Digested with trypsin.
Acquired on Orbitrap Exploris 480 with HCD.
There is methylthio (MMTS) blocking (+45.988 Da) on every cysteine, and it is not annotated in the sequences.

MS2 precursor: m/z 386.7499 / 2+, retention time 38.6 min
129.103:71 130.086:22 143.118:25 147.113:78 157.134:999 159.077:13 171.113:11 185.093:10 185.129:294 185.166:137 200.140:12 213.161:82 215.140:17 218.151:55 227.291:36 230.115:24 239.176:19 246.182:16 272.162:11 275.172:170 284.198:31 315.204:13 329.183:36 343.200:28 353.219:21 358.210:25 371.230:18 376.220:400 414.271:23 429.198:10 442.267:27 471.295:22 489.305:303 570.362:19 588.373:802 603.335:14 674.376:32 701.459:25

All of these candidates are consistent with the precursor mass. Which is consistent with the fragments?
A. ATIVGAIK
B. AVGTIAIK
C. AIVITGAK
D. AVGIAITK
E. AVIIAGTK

C. b and y ions matched to peaks: 3 for A, 5 for B, 9 for C, 3 for D and 6 for E.

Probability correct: 99%
Annotation:
147.113,y1
218.151,y2
275.172,y3
376.220,y4
489.305,y5
588.373,y6
701.459,y7
185.129,b2
284.198,b3
129.103,y1-H2O
130.086,y1-NH3
200.140,y2-H2O
358.210,y4-H2O
471.295,y5-H2O
570.362,y6-H2O
157.134,a2
159.077,internal TG
185.166,internal IV-CO
213.161,internal IV
215.140,internal IT
230.115,internal TGA
272.162,internal ITG
343.200,internal ITGA
371.230,internal VITG